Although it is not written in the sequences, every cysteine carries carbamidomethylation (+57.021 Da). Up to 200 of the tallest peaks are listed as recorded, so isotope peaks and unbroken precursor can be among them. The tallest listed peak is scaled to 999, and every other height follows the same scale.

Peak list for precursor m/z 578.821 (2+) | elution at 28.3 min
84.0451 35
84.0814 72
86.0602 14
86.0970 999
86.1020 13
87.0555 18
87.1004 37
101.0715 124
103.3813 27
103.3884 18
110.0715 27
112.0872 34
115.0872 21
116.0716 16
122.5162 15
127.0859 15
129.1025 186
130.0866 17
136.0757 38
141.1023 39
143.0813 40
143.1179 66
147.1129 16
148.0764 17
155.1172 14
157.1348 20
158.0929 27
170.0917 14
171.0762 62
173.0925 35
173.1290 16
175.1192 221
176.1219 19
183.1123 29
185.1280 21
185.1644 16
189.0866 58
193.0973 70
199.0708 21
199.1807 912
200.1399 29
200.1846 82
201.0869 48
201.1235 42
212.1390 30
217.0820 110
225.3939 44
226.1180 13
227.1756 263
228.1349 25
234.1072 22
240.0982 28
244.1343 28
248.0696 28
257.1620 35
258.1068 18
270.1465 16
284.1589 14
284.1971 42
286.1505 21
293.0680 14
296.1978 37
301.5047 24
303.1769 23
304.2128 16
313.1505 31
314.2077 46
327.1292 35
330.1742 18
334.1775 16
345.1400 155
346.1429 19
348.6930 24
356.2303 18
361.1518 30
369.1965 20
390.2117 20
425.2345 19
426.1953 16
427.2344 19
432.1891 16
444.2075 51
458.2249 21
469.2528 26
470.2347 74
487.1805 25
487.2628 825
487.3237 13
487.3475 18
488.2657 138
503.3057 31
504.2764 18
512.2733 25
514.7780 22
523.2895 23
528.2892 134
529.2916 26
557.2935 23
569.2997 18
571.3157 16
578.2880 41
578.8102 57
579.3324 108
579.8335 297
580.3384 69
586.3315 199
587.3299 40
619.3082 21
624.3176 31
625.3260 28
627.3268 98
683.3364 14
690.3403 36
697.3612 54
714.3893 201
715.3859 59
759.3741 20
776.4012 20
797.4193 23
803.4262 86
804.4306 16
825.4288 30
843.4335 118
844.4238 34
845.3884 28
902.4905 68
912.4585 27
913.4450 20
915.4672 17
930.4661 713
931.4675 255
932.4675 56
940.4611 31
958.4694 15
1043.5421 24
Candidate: LISEQVPSGAR
Match confidence: 99%
Modified residues: none | Elemental formula: C49H85N15O17 | Calculated mass: 1155.6248 Da | Cleavages seen: 9 of 10 | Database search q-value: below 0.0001 | Neutral mass: 1155.627 Da | Residues the ladder does not order: G9-A10
Fragment annotation: 175.12 is y1 | 303.18 is y3 | 390.21 is y4 | 487.26 is y5 | 244.13 is y5++ | 586.33 is y6 | 714.39 is y7 | 843.43 is y8 | 930.47 is y9 | 1043.54 is y10 | 227.18 is b2 | 314.21 is b3 | 158.09 is y1-NH3 | 286.15 is y3-NH3 | 469.25 is y5-H2O | 470.23 is y5-NH3 | 569.30 is y6-NH3 | 697.36 is y7-NH3 | 348.69 is y7-H2O++ | 825.43 is y8-H2O | 912.46 is y9-H2O | 913.45 is y9-NH3 | 296.20 is b3-H2O | 199.18 is a2 | 173.13 is int IS-CO | 183.11 is int IS-H2O | 189.09 is int SE-CO | 199.07 is int SE-H2O | 200.14 is int QV-CO | 201.12 is int IS | 217.08 is int SE | 228.13 is int QV | 240.10 is int EQ-H2O | 258.11 is int EQ | 284.16 is int VPS | 313.15 is int PSGA | 327.13 is int SEQ-H2O | 345.14 is int SEQ | 444.21 is int SEQV | 458.22 is int ISEQ | 84.05 is E-H2O immonium | 86.10 is L/I immonium | 101.07 is Q immonium | 112.09 is R-NH3 immonium | 87.10 is L/I immonium 13C | 176.12 is y1 13C | 200.18 is a2 13C | 346.14 is int SEQ 13C | 488.27 is y5 13C | 587.33 is y6 13C | 931.47 is y9 13C | 932.47 is y9 13C2

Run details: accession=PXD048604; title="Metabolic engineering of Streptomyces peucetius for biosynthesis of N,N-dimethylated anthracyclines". The sample analysed here came from Streptomyces peucetius subsp. caesius. Protein digestion was performed with trypsin. MS/MS on Q Exactive HF, fragmentation by HCD.